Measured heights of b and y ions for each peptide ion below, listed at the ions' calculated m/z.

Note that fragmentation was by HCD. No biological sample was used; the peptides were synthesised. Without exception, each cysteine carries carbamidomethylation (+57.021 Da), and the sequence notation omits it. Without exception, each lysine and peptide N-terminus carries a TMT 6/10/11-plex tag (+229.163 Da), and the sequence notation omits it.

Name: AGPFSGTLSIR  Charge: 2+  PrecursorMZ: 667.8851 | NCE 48
175.119  100 = y1
288.203  14 = y2
301.207  56 = b1
358.229  66 = b2
375.235  11 = y3
455.282  5 = b3
488.319  7 = y4
589.367  2 = y5
602.350  26 = b4
646.388  7 = y6
689.382  18 = b5
733.420  7 = y7
746.403  23 = b6
847.451  15 = b7
880.489  3 = y8
960.535  4 = b8
977.541  3 = y9
1034.563  4 = y10

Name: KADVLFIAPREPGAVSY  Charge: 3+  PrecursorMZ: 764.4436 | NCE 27
182.081  25 = y1
269.113  59 = y2
294.218  2 = b1++
368.182  5 = y3
387.250  100 = b3++
436.784  28 = b4++
488.248  3 = y9++
493.326  59 = b5++
523.767  1 = y10++
566.860  76 = b6++
593.293  8 = y6
623.402  49 = b7++
658.921  62 = b8++
773.492  4 = b3
785.498  4 = b10++
850.019  12 = b11++
872.561  2 = b4
927.056  4 = b13++
962.575  23 = b14++
975.489  33 = y9
985.645  4 = b5
1012.109  51 = b15++
1046.526  25 = y10
1055.625  10 = b16++
1132.713  5 = b6
1159.611  15 = y11
1306.679  11 = y12
1316.834  2 = b8
1419.763  3 = y13
1518.832  7 = y14

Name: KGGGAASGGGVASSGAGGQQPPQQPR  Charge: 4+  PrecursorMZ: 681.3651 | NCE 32
175.119  5 = y1
272.172  24 = y2
313.174  6 = y5++
361.701  50 = y6++
400.230  7 = y3
494.303  3 = b7++
522.814  2 = b8++
528.289  3 = y4
551.324  4 = b9++
579.835  48 = b10++
625.342  15 = y5
629.369  60 = b11++
664.888  58 = b12++
708.404  24 = b13++
722.394  100 = y6
751.920  11 = b14++
780.431  23 = b15++
815.949  21 = b16++
844.460  16 = b17++
850.453  16 = y7
872.971  13 = b18++
937.000  16 = b19++
978.512  5 = y8
1001.029  25 = b20++
1035.533  6 = y9
1092.554  13 = y10
1163.592  3 = y11
1220.613  3 = y12
1328.769  2 = b12

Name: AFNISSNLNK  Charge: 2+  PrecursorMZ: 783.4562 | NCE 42
301.207  100 = b1
376.276  44 = y1
448.276  47 = b2
490.319  24 = y2
562.319  81 = b3
603.403  10 = y3
675.403  16 = b4
717.446  5 = y4
762.435  10 = b5
804.478  6 = y5
849.467  5 = b6
891.510  10 = y6
963.510  8 = b7
1004.594  2 = y7
1076.594  1 = b8
1118.637  1 = y8
1190.637  1 = b9

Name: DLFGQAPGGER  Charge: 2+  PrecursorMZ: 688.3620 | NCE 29
175.119  58 = y1
304.162  4 = y2
345.197  100 = b1
361.183  5 = y3
418.204  4 = y4
458.281  52 = b2
515.257  46 = y5
516.267  8 = y10++
586.294  23 = y6
605.350  39 = b3
662.371  17 = b4
714.353  9 = y7
771.374  49 = y8
790.430  68 = b5
861.467  83 = b6
918.443  43 = y9
1015.541  5 = b8
1031.527  56 = y10
1072.562  4 = b9
1201.605  17 = b10